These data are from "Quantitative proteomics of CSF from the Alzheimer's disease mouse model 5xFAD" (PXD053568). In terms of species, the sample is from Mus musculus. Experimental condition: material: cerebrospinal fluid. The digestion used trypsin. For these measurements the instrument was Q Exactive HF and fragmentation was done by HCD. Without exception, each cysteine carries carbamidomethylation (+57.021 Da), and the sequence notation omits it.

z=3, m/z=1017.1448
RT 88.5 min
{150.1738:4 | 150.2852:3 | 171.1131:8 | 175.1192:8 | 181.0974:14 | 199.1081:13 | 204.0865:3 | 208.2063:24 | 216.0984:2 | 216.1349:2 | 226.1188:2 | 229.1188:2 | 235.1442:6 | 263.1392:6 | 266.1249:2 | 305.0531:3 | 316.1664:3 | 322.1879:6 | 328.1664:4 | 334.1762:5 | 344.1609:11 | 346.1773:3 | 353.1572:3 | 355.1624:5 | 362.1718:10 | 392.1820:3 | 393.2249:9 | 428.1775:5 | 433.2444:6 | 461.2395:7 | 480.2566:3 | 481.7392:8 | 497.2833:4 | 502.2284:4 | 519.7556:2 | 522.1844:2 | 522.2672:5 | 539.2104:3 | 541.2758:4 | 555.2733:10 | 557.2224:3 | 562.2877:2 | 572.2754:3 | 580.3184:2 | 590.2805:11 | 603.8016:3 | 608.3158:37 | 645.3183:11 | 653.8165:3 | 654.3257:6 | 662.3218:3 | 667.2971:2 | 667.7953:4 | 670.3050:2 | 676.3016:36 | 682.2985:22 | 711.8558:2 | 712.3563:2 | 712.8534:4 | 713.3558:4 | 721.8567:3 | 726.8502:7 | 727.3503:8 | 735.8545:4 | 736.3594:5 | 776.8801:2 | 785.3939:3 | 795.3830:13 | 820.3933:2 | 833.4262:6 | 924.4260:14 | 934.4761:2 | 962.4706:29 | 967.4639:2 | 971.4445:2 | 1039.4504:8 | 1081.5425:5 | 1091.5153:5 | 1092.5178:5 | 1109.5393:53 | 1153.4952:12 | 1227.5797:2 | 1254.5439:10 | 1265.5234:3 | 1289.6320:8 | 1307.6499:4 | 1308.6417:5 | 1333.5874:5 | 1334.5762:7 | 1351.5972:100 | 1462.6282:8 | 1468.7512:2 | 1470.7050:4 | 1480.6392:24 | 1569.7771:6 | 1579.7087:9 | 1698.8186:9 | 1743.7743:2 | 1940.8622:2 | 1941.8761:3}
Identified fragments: 175.1192 y1 +R, 322.1879 y2 +F, 393.2249 y3 +A, 522.2672 y4 +E, 682.2985 y5 +C, 795.3830 y6 +I, 924.4260 y7 +E, 1039.4504 y8 +D, 1153.4952 y9 +N, 1254.5439 y10 +T, 1351.5972 y11 +P, 676.3016 y11^2, 1480.6392 y12 +E, 1579.7087 y13 +V, 1940.8622 y16 +PTY, 480.2566 b5, 608.3158 b6 +Q, 833.4262 b8 +PQ, 962.4706 b9 +E, 481.7392 b9^2, 1109.5393 b10 +F, 555.2733 b10^2, 603.8016 b11^2 +P, 1307.6499 b12 +T, 654.3257 b12^2, 1470.7050 b13 +Y, 735.8545 b13^2, 1569.7771 b14 +V, 785.3939 b14^2, 1698.8186 b15 +E, 1333.5874 y11-18, 1334.5762 y11-17, 667.2971 y11-18^2, 667.7953 y11-17^2, 1462.6282 y12-18, 1092.5178 b10-17, 1289.6320 b12-18, 645.3183 b12-18^2, 726.8502 b13-18^2, 776.8801 b14-17^2, 580.3184 a6, 934.4761 a9, 1081.5425 a10, 171.1131 internal PT-28, 181.0974 internal PT-18, 199.1081 internal PT, 216.0984 internal TN, 226.1188 internal QP, 229.1188 internal VE, 235.1442 internal YV-28, 263.1392 internal YV, 266.1249 internal HQ, 328.1664 internal FPT-18, 344.1609 internal PTY-18, 346.1773 internal FPT, 353.1572 internal SHQ, 355.1624 internal PQE, 362.1718 internal PTY, 392.1820 internal YVE, 428.1775 internal PTND, 461.2395 internal PTYV, 502.2284 internal PQEF, 557.2224 internal PTNDE, 590.2805 internal PTYVE, 670.3050 internal PTNDEI, 727.3503 b13-18^2+i, 736.3594 b13^2+i, 1941.8761 y16+i
Rank 1: AALSHQPQEFPTYVEPTNDEICEAFR (prob. 0.99)
Modified residues: only the fixed ones
Precursor mass error: +6.6 ppm
Cleavages seen: 20 of 25
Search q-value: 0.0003
Organism: Mus musculus
Measured neutral mass: 3048.413 Da
Order not fixed by the main ion series: A1-H5, P7-Q8